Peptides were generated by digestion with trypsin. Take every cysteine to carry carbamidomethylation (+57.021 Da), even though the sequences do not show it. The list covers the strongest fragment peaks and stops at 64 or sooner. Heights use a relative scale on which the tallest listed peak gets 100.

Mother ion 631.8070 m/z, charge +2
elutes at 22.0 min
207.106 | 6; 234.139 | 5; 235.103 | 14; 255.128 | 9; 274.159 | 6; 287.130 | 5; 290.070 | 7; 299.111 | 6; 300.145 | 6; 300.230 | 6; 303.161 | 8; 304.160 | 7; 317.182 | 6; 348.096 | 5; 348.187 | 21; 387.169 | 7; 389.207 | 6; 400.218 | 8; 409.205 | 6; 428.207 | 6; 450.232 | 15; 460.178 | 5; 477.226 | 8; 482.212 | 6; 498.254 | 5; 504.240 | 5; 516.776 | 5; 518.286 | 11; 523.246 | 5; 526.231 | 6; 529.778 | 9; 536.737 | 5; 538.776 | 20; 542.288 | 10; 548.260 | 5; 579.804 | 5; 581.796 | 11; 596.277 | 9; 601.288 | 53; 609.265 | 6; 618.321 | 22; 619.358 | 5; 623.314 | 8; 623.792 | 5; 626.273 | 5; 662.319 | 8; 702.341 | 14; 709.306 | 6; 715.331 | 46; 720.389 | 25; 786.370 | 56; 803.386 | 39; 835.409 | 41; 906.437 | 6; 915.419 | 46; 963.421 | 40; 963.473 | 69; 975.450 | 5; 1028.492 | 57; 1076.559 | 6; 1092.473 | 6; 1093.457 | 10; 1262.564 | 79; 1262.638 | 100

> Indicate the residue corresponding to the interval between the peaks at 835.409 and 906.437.
The gap is 71.028, which matches alanine (A), residue mass 71.037.

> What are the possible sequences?
  GELGADTTLTER (prob. 99%)

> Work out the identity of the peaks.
{"963.473": "y9", "835.409": "y7", "720.389": "y6", "538.776": "y10^2", "518.286": "y4", "529.778": "y10-H2O^2", "400.218": "a5", "304.160": "y2", "409.205": "y7-H2O^2", "906.437": "y8", "1076.559": "y10", "428.207": "b5", "287.130": "y2-NH3", "626.273": "b7-H2O"}

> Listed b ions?
b5.

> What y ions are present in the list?
y2, y4, y6, y7, y8, y9 and y10.